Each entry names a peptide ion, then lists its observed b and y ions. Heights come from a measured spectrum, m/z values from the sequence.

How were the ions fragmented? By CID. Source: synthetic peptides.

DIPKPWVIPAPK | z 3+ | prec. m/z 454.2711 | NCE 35
147.113 1 y1
206.631 1 y4^2
229.118 8 b2
244.166 1 y2
263.173 1 y5^2
276.163 1 b5^2
312.708 1 y6^2
315.203 1 y3
326.171 1 b3
369.203 1 b6^2
405.747 1 y7^2
412.255 3 y4
418.737 1 b7^2
454.266 1 b4
454.274 1 y8^2
475.279 2 b8^2
518.321 1 y9^2
523.805 2 b9^2
525.340 1 y5
551.319 1 b5
559.324 1 b10^2
566.847 100 y10^2
623.390 1 y11^2
624.408 2 y6
737.398 1 b6
810.487 1 y7
836.466 1 b7
907.540 1 y8
949.551 1 b8
1035.635 1 y9

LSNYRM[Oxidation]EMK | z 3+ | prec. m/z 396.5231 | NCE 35
147.113 1 y1
201.123 5 b2
204.102 1 y3^2
278.153 4 y2
315.166 1 b3
317.669 1 b5^2
355.670 1 y5^2
407.196 1 y3
437.202 3 y6^2
455.708 4 b7^2
478.230 1 b4
494.223 30 y7^2
521.228 1 b8^2
537.739 100 y8^2
554.231 1 y4
634.331 1 b5
710.332 1 y5
781.366 1 b6
910.409 1 b7

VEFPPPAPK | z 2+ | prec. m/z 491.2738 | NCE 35
147.113 1 y1
229.118 55 b2
244.166 2 y2
255.158 1 y5^2
303.684 5 y6^2
315.203 1 y3
376.187 43 b3
377.218 100 y7^2
412.255 1 y4
441.740 2 y8^2
473.239 6 b4
509.308 8 y5
570.292 1 b5
606.361 81 y6
667.345 1 b6
738.382 4 b7
753.429 93 y7
835.435 1 b8
882.472 1 y8

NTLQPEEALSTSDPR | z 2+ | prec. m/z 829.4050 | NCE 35
272.172 12 y2
329.182 6 b3
387.199 1 y3
388.201 1 y7^2
423.719 1 y8^2
457.241 11 b4
474.231 1 y4
554.293 1 b5
575.278 4 y5
601.288 2 y11^2
662.310 14 y6
665.318 4 y12^2
683.336 1 b6
721.860 6 y13^2
772.384 2 y14^2
775.394 5 y7
812.378 3 b7
846.432 5 y8
883.416 2 b8
975.474 2 y9
996.500 7 b9
1083.532 3 b10
1104.517 1 y10
1184.579 2 b11
1201.570 100 y11
1271.611 2 b12
1329.628 12 y12
1386.638 16 b13
1442.712 1 y13
1483.691 1 b14

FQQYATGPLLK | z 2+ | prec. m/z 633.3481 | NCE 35
260.197 5 y2
264.181 1 y5^2
276.134 41 b2
314.705 1 y6^2
350.224 1 y7^2
373.281 1 y3
404.193 19 b3
470.334 18 y4
495.785 9 y9^2
527.355 36 y5
559.814 8 y10^2
567.256 19 b4
628.403 9 y6
638.293 1 b5
699.440 44 y7
739.341 10 b6
796.362 7 b7
862.503 50 y8
990.562 100 y9
1006.499 4 b9
1118.620 1 y10
1119.583 11 b10

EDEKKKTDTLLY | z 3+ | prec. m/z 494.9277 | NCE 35
182.081 26 y1
245.077 1 b2
251.611 1 b4^2
295.165 7 y2
315.658 1 b5^2
374.119 1 b3
408.249 1 y3
427.237 1 y7^2
430.230 3 b7^2
487.743 1 b8^2
502.214 1 b4
509.297 1 y4
538.267 1 b9^2
555.332 1 y9^2
594.809 19 b10^2
619.853 3 y10^2
624.324 2 y5
630.309 1 b5
651.351 100 b11^2
677.367 1 y11^2
725.372 1 y6
859.452 1 b7
974.479 1 b8
1075.527 1 b9
1238.699 1 y10
1301.695 1 b11

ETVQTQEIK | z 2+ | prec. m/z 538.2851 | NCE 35
231.098 4 b2
260.197 17 y2
330.166 3 b3
373.706 13 y6^2
389.239 26 y3
423.240 26 y7^2
458.225 6 b4
473.764 1 y8^2
517.298 37 y4
559.272 2 b5
618.346 100 y5
687.331 2 b6
746.404 51 y6
816.373 7 b7
845.473 23 y7
929.457 8 b8
946.520 1 y8

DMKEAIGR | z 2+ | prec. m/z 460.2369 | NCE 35
175.119 1 y1
208.634 1 y4^2
232.140 4 y2
247.075 2 b2
273.156 1 y5^2
337.203 35 y6^2
345.224 6 y3
373.181 1 b7^2
375.170 3 b3
402.723 100 y7^2
416.262 21 y4
504.212 6 b4
545.304 46 y5
575.249 2 b5
673.399 13 y6
688.333 2 b6
745.355 1 b7
804.440 1 y7

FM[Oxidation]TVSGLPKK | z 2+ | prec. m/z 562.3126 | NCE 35
271.687 1 y5^2
275.208 2 y2
295.111 22 b2
315.203 1 y6^2
364.737 1 y7^2
372.261 43 y3
396.159 11 b3
415.261 2 y8^2
485.345 3 y4
488.778 10 y9^2
489.260 7 b9^2
495.227 5 b4
542.366 17 y5
582.259 2 b5
629.398 46 y6
639.281 1 b6
728.466 24 y7
752.365 11 b7
829.514 100 y8
849.417 3 b8
976.550 2 y9
977.512 29 b9

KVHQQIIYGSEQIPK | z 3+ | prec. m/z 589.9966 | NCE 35
179.128 1 y3^2
183.118 1 b3^2
228.171 1 b2
243.158 1 y4^2
244.166 20 y2
247.148 1 b4^2
307.679 1 y5^2
311.177 3 b5^2
351.195 1 y6^2
357.250 4 y3
365.230 4 b3
367.719 51 b6^2
379.706 1 y7^2
424.261 95 b7^2
461.237 33 y8^2
485.308 5 y4
493.288 2 b4
505.793 68 b8^2
517.779 5 y9^2
534.303 23 b9^2
574.322 3 y10^2
577.819 10 b10^2
614.351 6 y5
621.347 5 b5
638.351 1 y11^2
642.341 7 b11^2
701.383 20 y6
702.380 7 y12^2
706.370 18 b12^2
734.431 23 b6
758.404 71 y7
762.912 100 b13^2
770.910 5 y13^2
811.438 7 b14^2
820.444 2 y14^2
847.515 23 b7
921.468 90 y8
1010.578 2 b8
1034.552 11 y9
1067.600 1 b9
1147.636 1 y10
1154.632 1 b10
1275.694 1 y11
1283.674 1 b11
1403.753 1 y12

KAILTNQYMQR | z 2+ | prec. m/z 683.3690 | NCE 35
200.139 2 b2
303.178 5 y2
313.223 11 b3
321.203 2 b6^2
363.174 2 y5^2
385.232 2 b7^2
420.195 2 y6^2
426.307 25 b4
434.218 19 y3
470.719 3 y7^2
527.261 15 y8^2
527.355 15 b5
583.803 3 y9^2
596.313 13 b10^2
597.281 24 y4
619.322 17 y10^2
641.398 9 b6
725.340 17 y5
769.457 6 b7
839.383 37 y6
932.520 9 b8
940.431 100 y7
1053.515 71 y8
1063.560 11 b9
1166.599 40 y9
1191.619 11 b10
1237.636 34 y10